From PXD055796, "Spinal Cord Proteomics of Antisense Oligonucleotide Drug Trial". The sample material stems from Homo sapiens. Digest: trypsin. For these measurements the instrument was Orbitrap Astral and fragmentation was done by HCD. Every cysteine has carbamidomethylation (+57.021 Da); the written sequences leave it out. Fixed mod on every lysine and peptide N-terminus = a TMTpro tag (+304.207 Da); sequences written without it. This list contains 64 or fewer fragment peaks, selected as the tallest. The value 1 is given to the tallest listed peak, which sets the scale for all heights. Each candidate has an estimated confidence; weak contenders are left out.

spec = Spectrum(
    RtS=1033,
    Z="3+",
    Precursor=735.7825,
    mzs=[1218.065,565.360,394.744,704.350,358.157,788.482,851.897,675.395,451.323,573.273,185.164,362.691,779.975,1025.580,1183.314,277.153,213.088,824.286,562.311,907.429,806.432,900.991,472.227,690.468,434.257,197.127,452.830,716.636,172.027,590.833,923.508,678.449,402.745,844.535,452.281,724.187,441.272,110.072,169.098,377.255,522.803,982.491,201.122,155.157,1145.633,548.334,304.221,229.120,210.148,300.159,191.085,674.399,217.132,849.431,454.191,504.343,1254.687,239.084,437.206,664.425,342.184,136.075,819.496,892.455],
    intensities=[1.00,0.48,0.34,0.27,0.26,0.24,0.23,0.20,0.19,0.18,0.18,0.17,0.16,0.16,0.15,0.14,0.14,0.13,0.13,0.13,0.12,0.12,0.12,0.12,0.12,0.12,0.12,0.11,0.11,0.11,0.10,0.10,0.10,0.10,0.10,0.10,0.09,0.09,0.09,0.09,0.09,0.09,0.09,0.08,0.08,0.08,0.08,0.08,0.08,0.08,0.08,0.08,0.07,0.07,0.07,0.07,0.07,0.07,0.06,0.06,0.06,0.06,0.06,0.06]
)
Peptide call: EQLLLDELVALVNK
Est. probability: 99%
Molecular formula: C88[13C]14H175N19[15N]4O29
Monoisotopic mass: 2204.3277 Da
Bond coverage: 8 of 13
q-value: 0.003
From protein: EH domain-binding protein 1 (EHBP1, Q8NDI1)
Position in protein: 1175-1188
Residues whose order the peaks leave open: L5-E7, L8-L11
Assigned peaks: 451.32 -> y1 | 565.36 -> y2 | 664.43 -> y3 | 434.26 -> b1 | 562.31 -> b2 | 675.40 -> b3 | 788.48 -> b4 | 1145.63 -> b7 | 548.33 -> y2-NH3